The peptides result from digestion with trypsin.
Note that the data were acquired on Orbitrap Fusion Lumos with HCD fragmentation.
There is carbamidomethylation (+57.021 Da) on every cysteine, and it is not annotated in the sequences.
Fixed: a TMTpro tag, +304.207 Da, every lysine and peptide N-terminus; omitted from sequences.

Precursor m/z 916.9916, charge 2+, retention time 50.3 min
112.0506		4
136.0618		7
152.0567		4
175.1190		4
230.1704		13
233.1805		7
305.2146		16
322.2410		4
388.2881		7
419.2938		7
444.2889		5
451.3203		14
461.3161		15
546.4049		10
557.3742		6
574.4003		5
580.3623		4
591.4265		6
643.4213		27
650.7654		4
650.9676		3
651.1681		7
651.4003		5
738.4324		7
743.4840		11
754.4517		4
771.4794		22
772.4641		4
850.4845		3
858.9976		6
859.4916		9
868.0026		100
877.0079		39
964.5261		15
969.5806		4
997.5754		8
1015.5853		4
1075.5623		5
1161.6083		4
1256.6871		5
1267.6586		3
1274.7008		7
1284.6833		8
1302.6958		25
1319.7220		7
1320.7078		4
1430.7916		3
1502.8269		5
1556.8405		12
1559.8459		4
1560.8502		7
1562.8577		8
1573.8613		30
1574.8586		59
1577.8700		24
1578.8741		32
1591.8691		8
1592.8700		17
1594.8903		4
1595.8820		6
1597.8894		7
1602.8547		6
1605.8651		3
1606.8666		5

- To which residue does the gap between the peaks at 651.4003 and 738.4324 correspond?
  The spacing of 87.0321 matches serine (S), whose residue mass is 87.0320.

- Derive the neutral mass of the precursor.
  1831.969 Da. Working: subtract the proton mass 1.00728 from the m/z, then multiply by 2.

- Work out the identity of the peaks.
  y1 (451.3203) | y2 (580.3623) | y3 (651.4003) | y4 (738.4324) | y6 (964.5261) | b1 (461.3161) | b2 (574.4003) | y7-17 (1075.5623) | y8-98 (1161.6083) | y9-98 (1274.7008) | b2-17 (557.3742) | b3-98 (643.4213) | b4-98 (771.4794) | b6-98 (997.5754) | b9-98 (1284.6833) | a2 (546.4049) | precursor-98^2 (868.0026) | cleaved tag (305.2146)

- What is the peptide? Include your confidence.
  RLS[Phospho]QPESAEK, 99%

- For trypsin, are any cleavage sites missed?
  1; cleavage was missed after R1.

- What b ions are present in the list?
  b1 and b2.

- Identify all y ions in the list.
  y1, y2, y3, y4 and y6.